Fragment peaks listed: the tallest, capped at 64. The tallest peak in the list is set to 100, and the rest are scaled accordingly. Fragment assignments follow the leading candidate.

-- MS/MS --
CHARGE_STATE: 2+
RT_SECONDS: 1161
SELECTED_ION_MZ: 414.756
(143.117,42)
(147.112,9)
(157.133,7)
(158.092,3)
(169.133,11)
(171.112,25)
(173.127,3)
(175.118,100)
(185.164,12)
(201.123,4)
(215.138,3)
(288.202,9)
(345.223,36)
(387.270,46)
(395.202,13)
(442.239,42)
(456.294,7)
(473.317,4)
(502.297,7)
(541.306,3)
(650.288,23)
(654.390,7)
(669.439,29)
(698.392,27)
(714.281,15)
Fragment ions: 143.12 [a2+] | 158.09 [y1-NH3+] | 171.11 [b2+] | 175.12 [y1+] | 288.20 [y2+] | 387.27 [y3+] | 442.24 [b4+] | 502.30 [y4+] | 541.31 [b5+] | 654.39 [b6+] | 698.39 [y6-NH3+]
Best match: IGRN[Deamidated]VLR
ID confidence: 99%
Mods: deamidation on N4
Matched intensity: 64%
Backbone bonds with an ion: 5 of 6
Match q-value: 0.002
Observed mass: 827.497 Da
Order not shown by the fragments: I1-G2

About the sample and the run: Digest: trypsin. MS/MS acquired on Q Exactive HF.